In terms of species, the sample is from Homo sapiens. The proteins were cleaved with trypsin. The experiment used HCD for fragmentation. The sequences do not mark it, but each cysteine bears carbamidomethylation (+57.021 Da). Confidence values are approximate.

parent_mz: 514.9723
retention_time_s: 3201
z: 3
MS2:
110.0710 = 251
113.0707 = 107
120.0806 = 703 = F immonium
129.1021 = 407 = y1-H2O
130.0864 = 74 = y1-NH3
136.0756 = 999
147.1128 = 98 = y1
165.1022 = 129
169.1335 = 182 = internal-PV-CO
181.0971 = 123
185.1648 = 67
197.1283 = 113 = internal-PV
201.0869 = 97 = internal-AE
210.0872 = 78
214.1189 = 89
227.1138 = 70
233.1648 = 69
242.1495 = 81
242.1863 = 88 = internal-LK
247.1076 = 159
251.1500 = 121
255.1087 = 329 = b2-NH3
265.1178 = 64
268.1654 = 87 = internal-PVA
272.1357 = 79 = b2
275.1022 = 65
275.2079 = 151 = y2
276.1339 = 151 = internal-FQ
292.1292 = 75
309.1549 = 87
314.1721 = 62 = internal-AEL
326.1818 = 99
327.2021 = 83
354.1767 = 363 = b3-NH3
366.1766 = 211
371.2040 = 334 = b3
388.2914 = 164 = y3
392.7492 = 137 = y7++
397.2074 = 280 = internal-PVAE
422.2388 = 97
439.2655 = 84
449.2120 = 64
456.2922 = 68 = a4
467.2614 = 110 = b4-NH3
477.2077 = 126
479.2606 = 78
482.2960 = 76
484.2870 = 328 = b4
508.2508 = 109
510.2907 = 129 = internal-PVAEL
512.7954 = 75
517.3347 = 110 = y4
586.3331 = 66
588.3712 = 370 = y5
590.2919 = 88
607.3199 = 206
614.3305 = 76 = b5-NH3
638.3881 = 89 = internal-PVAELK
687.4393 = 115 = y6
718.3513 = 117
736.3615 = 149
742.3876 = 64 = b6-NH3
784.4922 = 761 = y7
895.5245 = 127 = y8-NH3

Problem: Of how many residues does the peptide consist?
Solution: The peptide is 13 residues long.

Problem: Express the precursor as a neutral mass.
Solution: It is 1541.895 Da, since (m/z − 1.00728) × 3 gives that value.

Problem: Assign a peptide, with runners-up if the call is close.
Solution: RN[+0.9840]VIFQPVAELKK
Estimated confidence: near certain, 99%